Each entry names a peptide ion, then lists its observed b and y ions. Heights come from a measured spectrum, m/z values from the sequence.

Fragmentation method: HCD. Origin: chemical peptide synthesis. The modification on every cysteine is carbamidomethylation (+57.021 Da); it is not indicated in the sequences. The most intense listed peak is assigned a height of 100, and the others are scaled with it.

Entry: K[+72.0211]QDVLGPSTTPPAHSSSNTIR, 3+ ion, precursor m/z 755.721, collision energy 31
```
mz=175.12 int=20 [y1]
mz=288.20 int=2 [y2]
mz=329.18 int=46 [b2]
mz=357.20 int=4 [b6 2+]
mz=389.25 int=2 [y3]
mz=444.21 int=67 [b3]
mz=451.23 int=8 [y8 2+]
mz=499.76 int=1 [b9 2+]
mz=535.27 int=10 [y10 2+]
mz=543.28 int=30 [b4]
mz=583.80 int=100 [y11 2+]
mz=590.33 int=2 [y5]
mz=634.32 int=5 [y12 2+]
mz=647.34 int=3 [b12 2+]
mz=656.36 int=16 [b5]
mz=677.36 int=7 [y6]
mz=713.38 int=6 [b6]
mz=764.39 int=13 [y7]
mz=776.89 int=27 [y15 2+]
mz=805.40 int=46 [y16 2+]
mz=861.94 int=35 [y17 2+]
mz=901.45 int=16 [y8]
mz=911.48 int=6 [y18 2+]
mz=968.99 int=9 [y19 2+]
mz=972.49 int=5 [y9]
mz=1069.54 int=21 [y10]
mz=1099.56 int=1 [b10]
mz=1166.59 int=73 [y11]
mz=1267.64 int=9 [y12]
mz=1368.69 int=3 [y13]
mz=1552.77 int=5 [y15]
mz=1609.79 int=1 [y16]
```

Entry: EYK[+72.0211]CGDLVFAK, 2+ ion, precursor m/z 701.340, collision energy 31
```
mz=147.11 int=90 [y1]
mz=218.15 int=89 [y2]
mz=293.11 int=8 [b2]
mz=365.22 int=100 [y3]
mz=464.29 int=20 [y4]
mz=493.23 int=36 [b3]
mz=577.37 int=25 [y5]
mz=592.77 int=4 [b9 2+]
mz=692.40 int=16 [y6]
mz=749.42 int=78 [y7]
```

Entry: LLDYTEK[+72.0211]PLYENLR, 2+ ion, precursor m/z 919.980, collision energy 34
```
mz=175.12 int=18 [y1]
mz=227.18 int=13 [b2]
mz=288.20 int=2 [y2]
mz=342.20 int=22 [b3]
mz=402.25 int=8 [y3]
mz=452.75 int=2 [y7 2+]
mz=468.24 int=3 [b7 2+]
mz=531.29 int=8 [y4]
mz=694.35 int=7 [y5]
mz=735.36 int=2 [b6]
mz=807.44 int=4 [y6]
mz=904.49 int=100 [y7]
mz=1104.60 int=23 [y8]
mz=1233.65 int=24 [y9]
mz=1334.70 int=21 [y10]
mz=1497.76 int=5 [y11]
mz=1612.79 int=10 [y12]
```

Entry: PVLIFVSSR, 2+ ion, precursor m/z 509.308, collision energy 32
```
mz=175.12 int=34 [y1]
mz=197.13 int=75 [b2]
mz=310.21 int=45 [b3]
mz=349.18 int=7 [y3]
mz=411.25 int=2 [y7 2+]
mz=423.30 int=8 [b4]
mz=448.25 int=17 [y4]
mz=570.36 int=4 [b5]
mz=595.32 int=59 [y5]
mz=708.40 int=35 [y6]
mz=821.49 int=100 [y7]
mz=920.56 int=14 [y8]
```

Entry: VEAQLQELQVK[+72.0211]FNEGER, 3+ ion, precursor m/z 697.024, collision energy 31
```
mz=175.12 int=17 [y1]
mz=181.10 int=1 [y3 2+]
mz=229.12 int=43 [b2]
mz=300.16 int=11 [b3]
mz=304.16 int=4 [y2]
mz=361.18 int=23 [y3]
mz=376.17 int=2 [y6 2+]
mz=428.21 int=15 [b4]
mz=476.23 int=12 [y7 2+]
mz=490.23 int=11 [y4]
mz=525.76 int=4 [y8 2+]
mz=541.30 int=14 [b5]
mz=589.79 int=3 [y9 2+]
mz=604.27 int=43 [y5]
mz=669.36 int=12 [b6]
mz=751.34 int=100 [y6]
mz=774.89 int=1 [y12 2+]
mz=798.40 int=28 [b7]
mz=831.43 int=2 [y13 2+]
mz=911.48 int=12 [b8]
mz=930.98 int=1 [y15 2+]
mz=951.45 int=73 [y7]
mz=1039.54 int=10 [b9]
mz=1050.52 int=54 [y8]
mz=1138.61 int=7 [b10]
mz=1178.58 int=18 [y9]
mz=1291.66 int=5 [y10]
mz=1338.73 int=1 [b11]
mz=1420.71 int=4 [y11]
mz=1548.77 int=1 [y12]
mz=1599.84 int=1 [b13]
mz=1661.85 int=1 [y13]
```

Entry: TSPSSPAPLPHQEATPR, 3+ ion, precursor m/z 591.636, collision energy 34
```
mz=175.12 int=11 [y1]
mz=189.09 int=15 [b2]
mz=272.17 int=9 [y2]
mz=373.22 int=3 [y3]
mz=419.71 int=13 [y7 2+]
mz=444.26 int=10 [y4]
mz=468.24 int=83 [y8 2+]
mz=524.78 int=5 [y9 2+]
mz=573.30 int=89 [y5]
mz=573.31 int=89 [y10 2+]
mz=608.83 int=18 [y11 2+]
mz=657.35 int=47 [y12 2+]
mz=700.87 int=28 [y13 2+]
mz=701.36 int=43 [y6]
mz=744.38 int=21 [y14 2+]
mz=792.91 int=8 [y15 2+]
mz=838.42 int=14 [y7]
mz=838.43 int=14 [b9]
mz=935.47 int=100 [y8]
mz=935.48 int=100 [b10]
mz=1048.55 int=7 [y9]
mz=1145.61 int=45 [y10]
mz=1216.64 int=9 [y11]
mz=1313.70 int=5 [y12]
mz=1487.76 int=1 [y14]
```

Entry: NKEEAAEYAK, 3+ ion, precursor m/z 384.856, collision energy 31
```
mz=147.11 int=60 [y1]
mz=186.60 int=1 [b3 2+]
mz=191.11 int=4 [y3 2+]
mz=218.15 int=52 [y2]
mz=243.15 int=13 [b2]
mz=251.12 int=6 [b4 2+]
mz=286.64 int=2 [b5 2+]
mz=291.15 int=15 [y5 2+]
mz=322.16 int=2 [b6 2+]
mz=326.67 int=2 [y6 2+]
mz=372.19 int=15 [b3]
mz=381.21 int=75 [y3]
mz=386.68 int=1 [b7 2+]
mz=468.21 int=12 [b8 2+]
mz=501.23 int=44 [b4]
mz=510.26 int=100 [y4]
mz=519.76 int=12 [y9 2+]
mz=572.27 int=49 [b5]
mz=581.29 int=73 [y5]
mz=643.30 int=15 [b6]
mz=652.33 int=7 [y6]
mz=772.35 int=3 [b7]
mz=781.37 int=5 [y7]
mz=910.42 int=2 [y8]
mz=935.41 int=1 [b8]
```

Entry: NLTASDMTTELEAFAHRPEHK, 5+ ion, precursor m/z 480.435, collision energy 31
```
mz=147.11 int=37 [y1]
mz=228.13 int=66 [b2]
mz=284.17 int=26 [y2]
mz=329.18 int=11 [b3]
mz=341.18 int=16 [y8 3+]
mz=364.86 int=15 [y9 3+]
mz=407.88 int=4 [y10 3+]
mz=437.74 int=25 [y7 2+]
mz=445.57 int=14 [y11 3+]
mz=487.25 int=6 [b5]
mz=510.27 int=17 [y4]
mz=511.27 int=42 [y8 2+]
mz=522.27 int=3 [y13 3+]
mz=546.79 int=54 [y9 2+]
mz=555.95 int=1 [y14 3+]
mz=602.28 int=95 [b6]
mz=611.31 int=40 [y10 2+]
mz=630.30 int=1 [b17 3+]
mz=637.97 int=7 [y16 3+]
mz=666.37 int=15 [y5]
mz=667.85 int=100 [y11 2+]
mz=732.37 int=54 [y12 2+]
mz=733.32 int=9 [b7]
mz=751.35 int=6 [b20 3+]
mz=782.90 int=16 [y13 2+]
mz=833.42 int=26 [y14 2+]
mz=874.46 int=13 [y7]
mz=1064.46 int=1 [b10]
mz=1092.57 int=11 [y9]
```

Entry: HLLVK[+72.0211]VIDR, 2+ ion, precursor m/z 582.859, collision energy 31
```
mz=175.12 int=48 [y1]
mz=251.15 int=91 [b2]
mz=290.15 int=3 [y2]
mz=351.71 int=1 [y5 2+]
mz=364.23 int=15 [b3]
mz=381.75 int=1 [b6 2+]
mz=403.23 int=4 [y3]
mz=457.79 int=1 [y7 2+]
mz=463.30 int=7 [b4]
mz=495.80 int=1 [b8 2+]
mz=502.30 int=12 [y4]
mz=514.33 int=1 [y8 2+]
mz=663.42 int=3 [b5]
mz=702.41 int=17 [y5]
mz=762.49 int=2 [b6]
mz=801.48 int=29 [y6]
mz=875.57 int=1 [b7]
mz=914.57 int=100 [y7]
mz=1027.65 int=33 [y8]
```

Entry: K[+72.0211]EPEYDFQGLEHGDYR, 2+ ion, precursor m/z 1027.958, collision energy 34
```
mz=175.12 int=27 [y1]
mz=330.17 int=9 [b2]
mz=338.18 int=36 [y2]
mz=453.21 int=100 [y3]
mz=510.23 int=7 [y4]
```

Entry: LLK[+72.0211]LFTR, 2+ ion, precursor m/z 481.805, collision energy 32
```
mz=175.12 int=11 [y1]
mz=227.18 int=14 [b2]
mz=268.66 int=1 [y4 2+]
mz=276.17 int=9 [y2]
mz=368.72 int=14 [y5 2+]
mz=423.24 int=32 [y3]
mz=425.26 int=16 [y6 2+]
mz=427.29 int=21 [b3]
mz=536.32 int=66 [y4]
mz=540.38 int=1 [b4]
mz=687.44 int=1 [b5]
mz=736.44 int=100 [y5]
mz=849.52 int=26 [y6]
```

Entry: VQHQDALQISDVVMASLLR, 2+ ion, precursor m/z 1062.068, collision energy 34
```
mz=175.12 int=54 [y1]
mz=228.13 int=14 [b2]
mz=288.20 int=13 [y2]
mz=365.19 int=78 [b3]
mz=401.29 int=4 [y3]
mz=488.32 int=13 [y4]
mz=493.25 int=24 [b4]
mz=559.36 int=20 [y5]
mz=608.28 int=28 [b5]
mz=679.32 int=47 [b6]
mz=690.40 int=31 [y6]
mz=789.47 int=20 [y7]
mz=792.40 int=23 [b7]
mz=888.53 int=81 [y8]
mz=920.46 int=22 [b8]
mz=948.50 int=21 [y17 2+]
mz=1003.56 int=23 [y9]
mz=1033.54 int=10 [b9]
mz=1090.59 int=100 [y10]
mz=1203.68 int=78 [y11]
mz=1331.74 int=74 [y12]
mz=1444.82 int=53 [y13]
mz=1515.86 int=56 [y14]
mz=1630.88 int=72 [y15]
mz=1758.94 int=36 [y16]
mz=1896.00 int=6 [y17]
```

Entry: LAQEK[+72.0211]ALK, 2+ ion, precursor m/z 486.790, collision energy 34
```
mz=147.11 int=95 [y1]
mz=185.13 int=38 [b2]
mz=260.20 int=21 [y2]
mz=266.18 int=2 [y4 2+]
mz=313.19 int=4 [b3]
mz=331.23 int=24 [y3]
mz=394.73 int=4 [y6 2+]
mz=430.25 int=16 [y7 2+]
mz=531.35 int=31 [y4]
mz=660.39 int=49 [y5]
mz=713.38 int=5 [b6]
mz=788.45 int=67 [y6]
mz=859.49 int=100 [y7]
```